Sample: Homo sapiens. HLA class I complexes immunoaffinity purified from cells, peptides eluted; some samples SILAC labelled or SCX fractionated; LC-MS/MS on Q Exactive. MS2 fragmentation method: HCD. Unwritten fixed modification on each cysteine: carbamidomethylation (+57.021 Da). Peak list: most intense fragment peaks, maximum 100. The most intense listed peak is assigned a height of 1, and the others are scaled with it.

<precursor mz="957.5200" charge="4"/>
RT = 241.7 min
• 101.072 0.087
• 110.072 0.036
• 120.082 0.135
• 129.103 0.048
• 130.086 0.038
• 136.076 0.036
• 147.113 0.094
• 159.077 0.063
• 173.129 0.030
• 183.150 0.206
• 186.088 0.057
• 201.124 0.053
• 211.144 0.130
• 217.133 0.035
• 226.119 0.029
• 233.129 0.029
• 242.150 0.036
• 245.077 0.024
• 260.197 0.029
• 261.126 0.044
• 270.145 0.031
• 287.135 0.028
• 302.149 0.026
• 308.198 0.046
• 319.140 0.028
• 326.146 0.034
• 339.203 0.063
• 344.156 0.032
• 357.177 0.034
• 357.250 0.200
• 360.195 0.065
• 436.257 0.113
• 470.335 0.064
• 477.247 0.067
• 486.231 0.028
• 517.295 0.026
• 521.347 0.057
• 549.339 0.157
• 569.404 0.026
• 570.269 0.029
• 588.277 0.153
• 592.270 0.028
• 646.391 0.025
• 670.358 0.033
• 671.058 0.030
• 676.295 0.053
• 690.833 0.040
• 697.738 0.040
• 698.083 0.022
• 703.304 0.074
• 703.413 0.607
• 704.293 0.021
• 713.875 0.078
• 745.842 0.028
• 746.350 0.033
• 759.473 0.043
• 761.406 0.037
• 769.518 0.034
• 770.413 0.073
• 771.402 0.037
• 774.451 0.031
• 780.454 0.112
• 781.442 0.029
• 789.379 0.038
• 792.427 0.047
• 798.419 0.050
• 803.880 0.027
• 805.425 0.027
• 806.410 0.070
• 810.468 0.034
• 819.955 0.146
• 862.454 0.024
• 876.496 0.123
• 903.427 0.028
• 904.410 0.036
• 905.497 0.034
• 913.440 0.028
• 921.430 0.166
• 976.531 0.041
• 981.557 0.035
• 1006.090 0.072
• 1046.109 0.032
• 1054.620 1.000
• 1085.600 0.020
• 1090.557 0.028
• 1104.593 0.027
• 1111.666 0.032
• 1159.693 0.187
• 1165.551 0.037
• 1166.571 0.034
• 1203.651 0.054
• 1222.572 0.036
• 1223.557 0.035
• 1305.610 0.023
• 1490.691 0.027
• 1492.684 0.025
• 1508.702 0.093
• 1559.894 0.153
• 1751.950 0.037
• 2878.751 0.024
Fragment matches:
101.072: Q immonium
110.072: H immonium
120.082: F immonium
129.103: y1-H2O
130.086: y1-NH3
147.113: y1
159.077: internal GT
173.129: a2
183.150: internal PL-CO
186.088: internal GQ
201.124: b2
211.144: internal PL
226.119: internal QP
242.150: internal LQ
260.197: y2
270.145: b3-H2O
287.135: internal TGQ
302.149: internal PFG
308.198: internal PLP
319.140: internal FGN
339.203: internal QPL
344.156: internal GTGQ
357.177: b4-H2O
357.250: y3
436.257: internal QPLP
470.335: y4
549.339: internal PPLQI
569.404: y5
588.277: internal PFGTGQ
646.391: internal PLPPLQ
671.058: y18^3
676.295: b7-NH3
703.413: y19^3
769.518: y7
780.454: y14^2
789.379: b8-NH3
806.410: b8
903.427: b9-H2O
904.410: b9-NH3
921.430: b9
1006.090: y18^2
1046.109: y19-NH3^2
1054.620: y19^2
1159.693: y21^2
1165.551: b11
1222.572: b12
1305.610: b13-H2O
1490.691: b15-H2O
1508.702: b15
1559.894: y14
Plausible peptides:
  LSSSFGNLDPFGTGQPLPPLQIPQQTAQHSIVLPLK picked at isotope +1 | 90%
Modifications: none
Monoisotopic mass: 3825.0465 Da
Matched intensity: 71%
Protein match: Protein transport protein Sec31A (SEC31A, O94979)
Precursor neutral mass: 3826.051 Da (M+1 peak)
Order not fixed by the main ion series: L1-S2, S3-L8, P10-F11, T13-Q15, P16-L17, P19-I22, P23-H29, S30-I31